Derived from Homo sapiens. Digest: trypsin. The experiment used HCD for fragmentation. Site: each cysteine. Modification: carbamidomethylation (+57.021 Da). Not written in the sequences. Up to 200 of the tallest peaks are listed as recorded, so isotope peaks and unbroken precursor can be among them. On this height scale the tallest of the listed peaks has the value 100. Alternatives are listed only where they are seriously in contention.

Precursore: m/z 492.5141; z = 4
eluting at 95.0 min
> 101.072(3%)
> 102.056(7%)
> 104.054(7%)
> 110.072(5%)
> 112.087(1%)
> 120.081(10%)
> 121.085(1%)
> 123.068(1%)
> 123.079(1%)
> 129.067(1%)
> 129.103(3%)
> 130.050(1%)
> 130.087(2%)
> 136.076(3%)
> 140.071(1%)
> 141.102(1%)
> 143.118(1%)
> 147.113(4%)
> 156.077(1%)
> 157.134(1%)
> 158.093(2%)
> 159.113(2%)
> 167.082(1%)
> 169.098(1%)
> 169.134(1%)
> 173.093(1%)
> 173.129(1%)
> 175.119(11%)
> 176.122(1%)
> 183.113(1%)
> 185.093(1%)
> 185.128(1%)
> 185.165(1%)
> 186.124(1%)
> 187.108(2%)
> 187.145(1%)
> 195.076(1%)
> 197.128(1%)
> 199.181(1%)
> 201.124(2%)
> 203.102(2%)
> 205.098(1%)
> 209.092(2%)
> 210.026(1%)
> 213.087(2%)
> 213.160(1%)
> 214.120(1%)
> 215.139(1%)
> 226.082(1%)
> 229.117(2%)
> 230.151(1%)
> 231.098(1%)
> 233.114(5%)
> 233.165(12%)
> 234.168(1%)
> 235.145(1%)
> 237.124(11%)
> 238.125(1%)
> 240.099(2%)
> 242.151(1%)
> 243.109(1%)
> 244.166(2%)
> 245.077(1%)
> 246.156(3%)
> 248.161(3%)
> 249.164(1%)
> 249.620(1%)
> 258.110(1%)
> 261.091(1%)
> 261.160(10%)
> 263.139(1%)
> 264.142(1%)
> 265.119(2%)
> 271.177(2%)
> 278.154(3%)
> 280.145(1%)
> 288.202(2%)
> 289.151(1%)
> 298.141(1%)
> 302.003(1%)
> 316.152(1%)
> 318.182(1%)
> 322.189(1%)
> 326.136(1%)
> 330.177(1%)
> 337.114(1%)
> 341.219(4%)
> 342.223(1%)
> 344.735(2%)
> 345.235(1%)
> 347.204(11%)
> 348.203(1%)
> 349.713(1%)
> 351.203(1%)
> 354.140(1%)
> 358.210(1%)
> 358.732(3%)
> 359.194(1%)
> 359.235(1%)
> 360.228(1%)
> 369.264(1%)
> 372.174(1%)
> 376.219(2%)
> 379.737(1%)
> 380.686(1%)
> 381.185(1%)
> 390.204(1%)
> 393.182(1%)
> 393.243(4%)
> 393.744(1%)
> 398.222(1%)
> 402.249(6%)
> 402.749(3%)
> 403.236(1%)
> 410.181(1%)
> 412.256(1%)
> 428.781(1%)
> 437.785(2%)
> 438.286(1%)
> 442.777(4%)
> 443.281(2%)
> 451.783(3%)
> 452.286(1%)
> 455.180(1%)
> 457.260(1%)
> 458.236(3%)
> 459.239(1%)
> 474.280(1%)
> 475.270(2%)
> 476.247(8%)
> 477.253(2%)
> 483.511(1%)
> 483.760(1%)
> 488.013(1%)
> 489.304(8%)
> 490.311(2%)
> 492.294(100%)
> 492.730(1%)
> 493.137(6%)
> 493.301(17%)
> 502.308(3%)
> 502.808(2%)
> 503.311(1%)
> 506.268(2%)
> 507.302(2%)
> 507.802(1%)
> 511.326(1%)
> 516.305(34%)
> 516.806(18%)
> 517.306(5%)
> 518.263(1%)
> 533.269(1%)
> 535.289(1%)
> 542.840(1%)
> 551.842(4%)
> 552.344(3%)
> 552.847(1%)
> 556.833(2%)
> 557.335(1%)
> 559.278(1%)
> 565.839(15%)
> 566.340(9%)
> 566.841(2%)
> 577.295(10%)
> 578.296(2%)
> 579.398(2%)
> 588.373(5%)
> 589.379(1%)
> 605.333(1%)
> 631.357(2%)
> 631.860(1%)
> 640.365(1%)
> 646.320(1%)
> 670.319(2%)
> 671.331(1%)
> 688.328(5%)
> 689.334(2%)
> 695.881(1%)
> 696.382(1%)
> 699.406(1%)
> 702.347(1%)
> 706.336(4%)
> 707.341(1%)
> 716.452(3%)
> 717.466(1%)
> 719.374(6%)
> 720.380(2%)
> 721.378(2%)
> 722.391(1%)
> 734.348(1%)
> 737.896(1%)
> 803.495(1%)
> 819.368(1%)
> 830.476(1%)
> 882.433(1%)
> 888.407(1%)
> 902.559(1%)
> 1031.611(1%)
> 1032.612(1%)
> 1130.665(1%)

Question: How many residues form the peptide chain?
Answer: Peptide length = 17 residues.

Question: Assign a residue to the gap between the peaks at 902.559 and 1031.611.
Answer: The difference is 129.052, which corresponds to glutamate (E), residue mass 129.043.

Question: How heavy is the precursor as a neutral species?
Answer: With 1.00728 as the proton mass, (m/z − 1.00728) × 4 = 1966.027 Da.

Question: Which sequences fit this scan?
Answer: LVRPLHSVEVMETETAR 99%

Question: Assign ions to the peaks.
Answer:
b9 2+: 516.305
b9 2+ iso1: 516.806
b10 2+: 565.839
y3: 347.204
y1: 175.119
y5: 577.295
b10 2+ iso1: 566.340
y4: 476.247
imm E: 102.056
imm M: 104.054
b7 2+: 402.249
b9 2+ iso2: 517.306
imm H: 110.072
y6-H2O: 688.328
b7-H2O 2+: 393.243
y6: 706.336
b8-H2O 2+: 442.777
b6: 716.452
y2: 246.156
b6 2+: 358.732
b8 2+: 451.783
b7 2+ iso1: 402.749
y4-H2O: 458.236
y5 iso1: 578.296
b11 2+: 631.357
b9-H2O 2+: 507.302
b10-H2O 2+: 556.833
b5: 579.398
b10 2+ iso2: 566.841
y4 iso1: 477.253
int(VE-CO): 201.124
int(ET-CO): 203.102
int(VE): 229.117
y1-NH3: 158.093
int(SV): 187.108
int(SV-CO): 159.113
b8-H2O 2+ iso1: 443.281
y6-H2O iso1: 689.334
int(ET-H2O): 213.087
int(PLH): 348.203
b9: 1031.611
a2: 185.165
int(ET): 231.098
b12 2+ iso1: 696.382
b12 2+: 695.881
y7-H2O: 819.368
b7-H2O 2+ iso1: 393.744
b8 2+ iso1: 452.286
b9-H2O 2+ iso1: 507.802
int(ME): 261.091
int(SVE): 316.152
b6 2+ iso1: 359.235
int(SVE-H2O): 298.141
y6 iso1: 707.341
b10-H2O 2+ iso1: 557.335
b3: 369.264
y3-NH3: 330.177
y4-H2O iso1: 459.239
y5 2+: 289.151
b10: 1130.665
int(TA): 173.093
y5-H2O 2+: 280.145
b7: 803.495
int(SV-H2O): 169.098
b2: 213.160
b11 2+ iso1: 631.860
b9 iso1: 1032.612
b8: 902.559
y1 iso1: 176.122
precursor-H2O 4+: 488.013
b13-NH3 2+: 737.896
imm R-NH3: 112.087
Further peaks fit a co-eluting peptide: TYNVLDMK, charge 2, m/z 492.25; its peaks: y1 147.113, b2 265.119, y2 278.154, y3 393.182, y4 506.268, y5 605.333, y6 719.374